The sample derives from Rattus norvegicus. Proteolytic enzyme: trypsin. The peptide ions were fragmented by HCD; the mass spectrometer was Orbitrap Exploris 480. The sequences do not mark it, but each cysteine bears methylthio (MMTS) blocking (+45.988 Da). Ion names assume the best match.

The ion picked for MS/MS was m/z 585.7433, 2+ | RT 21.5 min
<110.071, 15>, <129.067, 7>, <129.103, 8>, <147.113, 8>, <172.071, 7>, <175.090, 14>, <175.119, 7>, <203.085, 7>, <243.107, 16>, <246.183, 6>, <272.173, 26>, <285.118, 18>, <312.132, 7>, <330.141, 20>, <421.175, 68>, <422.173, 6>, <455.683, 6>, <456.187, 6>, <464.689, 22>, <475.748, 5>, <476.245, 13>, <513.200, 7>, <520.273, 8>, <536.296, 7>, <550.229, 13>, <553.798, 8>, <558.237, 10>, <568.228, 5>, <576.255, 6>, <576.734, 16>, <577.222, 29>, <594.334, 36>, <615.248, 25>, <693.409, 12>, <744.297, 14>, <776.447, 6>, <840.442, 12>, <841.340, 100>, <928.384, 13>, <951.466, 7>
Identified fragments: 110.071 is Imm-H | 129.067 is b2 | 172.071 is internal GN | 175.119 is y1 | 243.107 is b3 | 272.173 is y2 | 312.132 is b4-H2O | 330.141 is b4 | 421.175 is y3 | 455.683 is y8-H2O^2 | 456.187 is y8-NH3^2 | 464.689 is y8^2 | 513.200 is y9-NH3^2 | 550.229 is y10^2 | 558.237 is y4 | 576.734 is precursor-H2O^2 | 577.222 is precursor-NH3^2 | 615.248 is y5 | 744.297 is y6 | 841.340 is y7 | 928.384 is y8
Leading candidate: AGNSPEGHCPR - 99%
Mass error: +1.2 ppm
Bonds covered: 10 of 10
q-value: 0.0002
Protein: Selenocysteine-specific elongation factor (Eefsec, A0A8I6AN39)
Location: 385-395
Taxon: Rattus norvegicus
Neutral mass: 1169.472 Da
Order not fixed by the main ion series: none